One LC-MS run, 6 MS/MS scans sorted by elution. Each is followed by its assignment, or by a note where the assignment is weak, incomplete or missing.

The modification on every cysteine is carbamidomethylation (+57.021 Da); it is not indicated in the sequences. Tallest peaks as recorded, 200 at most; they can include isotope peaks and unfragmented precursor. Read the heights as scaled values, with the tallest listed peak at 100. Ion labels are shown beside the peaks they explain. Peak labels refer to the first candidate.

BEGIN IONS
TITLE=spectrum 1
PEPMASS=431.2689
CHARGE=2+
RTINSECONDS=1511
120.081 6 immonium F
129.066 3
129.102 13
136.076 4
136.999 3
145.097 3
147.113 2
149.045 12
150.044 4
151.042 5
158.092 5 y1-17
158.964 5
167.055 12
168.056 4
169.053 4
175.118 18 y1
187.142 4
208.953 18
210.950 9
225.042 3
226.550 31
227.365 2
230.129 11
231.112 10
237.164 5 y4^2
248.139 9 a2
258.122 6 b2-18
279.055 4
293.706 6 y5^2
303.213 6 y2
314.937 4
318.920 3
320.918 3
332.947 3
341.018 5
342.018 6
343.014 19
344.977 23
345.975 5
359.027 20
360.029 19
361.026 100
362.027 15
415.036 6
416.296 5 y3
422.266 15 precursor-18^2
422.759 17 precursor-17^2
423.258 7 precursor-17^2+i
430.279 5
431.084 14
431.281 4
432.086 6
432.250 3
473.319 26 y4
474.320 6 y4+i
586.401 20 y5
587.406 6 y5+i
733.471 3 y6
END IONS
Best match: QFLGLKR
Match probability: 99%
Alternative assignments: none
Order not fixed by the main ion series: none

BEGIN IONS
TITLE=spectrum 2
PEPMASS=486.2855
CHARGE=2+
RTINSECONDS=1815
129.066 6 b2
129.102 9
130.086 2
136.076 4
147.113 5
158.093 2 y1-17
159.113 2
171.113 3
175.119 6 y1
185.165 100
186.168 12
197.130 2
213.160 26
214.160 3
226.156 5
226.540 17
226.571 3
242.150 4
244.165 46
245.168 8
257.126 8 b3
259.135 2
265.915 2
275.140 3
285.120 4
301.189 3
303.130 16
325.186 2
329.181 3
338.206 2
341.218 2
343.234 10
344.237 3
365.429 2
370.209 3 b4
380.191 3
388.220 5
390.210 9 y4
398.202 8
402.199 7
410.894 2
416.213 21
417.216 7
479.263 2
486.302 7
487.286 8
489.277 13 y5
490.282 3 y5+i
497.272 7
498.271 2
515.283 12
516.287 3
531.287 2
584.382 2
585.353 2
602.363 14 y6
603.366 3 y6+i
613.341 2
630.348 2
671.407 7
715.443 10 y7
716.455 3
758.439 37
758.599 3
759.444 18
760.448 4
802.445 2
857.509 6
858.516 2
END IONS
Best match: GAQLLVGGTR
Match probability: 90%
Alternative assignments: none
Order not fixed by the main ion series: G1-A2, G7-T9
Looks chimeric with: LVSSGAIVPK [z=2] - y1 147.113, b2 213.160, y2 244.165, y3 343.234, b6 515.283, y7 671.407, y8 758.439, y9 857.509

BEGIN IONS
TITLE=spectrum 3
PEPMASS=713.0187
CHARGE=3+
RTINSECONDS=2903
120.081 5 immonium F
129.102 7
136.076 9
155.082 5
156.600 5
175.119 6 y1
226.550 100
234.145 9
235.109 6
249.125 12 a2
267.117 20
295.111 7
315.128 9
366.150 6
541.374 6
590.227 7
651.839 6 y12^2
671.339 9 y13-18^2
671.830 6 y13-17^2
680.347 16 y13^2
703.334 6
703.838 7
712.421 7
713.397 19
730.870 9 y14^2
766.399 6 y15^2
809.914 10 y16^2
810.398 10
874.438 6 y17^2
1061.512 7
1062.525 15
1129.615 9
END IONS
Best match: EFLESATGPDNTLTKGDVSR
Match probability: 90%
Alternative assignments: none
Order not fixed by the main ion series: E1-L3, P9-S19

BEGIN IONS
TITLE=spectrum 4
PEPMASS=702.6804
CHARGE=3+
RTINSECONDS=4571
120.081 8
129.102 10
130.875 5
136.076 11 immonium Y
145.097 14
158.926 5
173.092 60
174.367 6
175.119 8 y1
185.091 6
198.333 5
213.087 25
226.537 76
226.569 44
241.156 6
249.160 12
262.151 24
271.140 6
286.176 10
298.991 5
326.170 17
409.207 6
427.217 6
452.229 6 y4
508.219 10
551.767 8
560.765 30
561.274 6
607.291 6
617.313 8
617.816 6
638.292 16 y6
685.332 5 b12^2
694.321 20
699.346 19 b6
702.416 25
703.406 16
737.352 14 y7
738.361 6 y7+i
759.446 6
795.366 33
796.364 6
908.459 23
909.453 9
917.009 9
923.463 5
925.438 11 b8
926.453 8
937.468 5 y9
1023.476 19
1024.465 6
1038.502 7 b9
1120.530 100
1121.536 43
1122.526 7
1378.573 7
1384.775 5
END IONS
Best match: ARDQLDPELMSLVGEGYGR
Match probability: 90%
Alternative assignments: none
Order not fixed by the main ion series: A1-D6, P7-E8, S11-L12, G14-E15, G16-G18
Looks chimeric with: TALPDLTSVMDSR [z=2] - b2 173.092, y2 262.151, b3 286.176, y4 508.219, y6 694.321, y7 795.366, y9 1023.476, y10 1120.530

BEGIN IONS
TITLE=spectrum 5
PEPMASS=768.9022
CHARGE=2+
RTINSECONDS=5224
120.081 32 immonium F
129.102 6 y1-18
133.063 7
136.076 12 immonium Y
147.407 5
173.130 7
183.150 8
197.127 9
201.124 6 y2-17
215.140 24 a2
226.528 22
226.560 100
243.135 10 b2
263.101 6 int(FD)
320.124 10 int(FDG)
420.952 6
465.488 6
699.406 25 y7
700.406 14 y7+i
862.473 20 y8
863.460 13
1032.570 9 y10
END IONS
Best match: EIFDGLYPLEAAAK
Match probability: 90%
Alternative assignments: none
Order not fixed by the main ion series: E1-I2, F3-D4, G5-L6, P8-K14

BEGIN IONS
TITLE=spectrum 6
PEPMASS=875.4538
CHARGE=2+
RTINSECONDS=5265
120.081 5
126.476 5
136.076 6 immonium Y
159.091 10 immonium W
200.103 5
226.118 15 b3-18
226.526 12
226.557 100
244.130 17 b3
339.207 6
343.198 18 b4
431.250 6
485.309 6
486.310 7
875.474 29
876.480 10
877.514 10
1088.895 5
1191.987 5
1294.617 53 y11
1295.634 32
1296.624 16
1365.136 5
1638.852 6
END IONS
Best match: GSVVIPWYVMTSGPTR
Match probability: 60%
Alternative assignments: another sequence or form [40%]

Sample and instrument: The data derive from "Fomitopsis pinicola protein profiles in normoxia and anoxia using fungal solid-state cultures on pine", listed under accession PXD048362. Origin (species): Fomitopsis pinicola. Digestion of the proteins employed trypsin. Acquisition instrument: Orbitrap Exploris 480.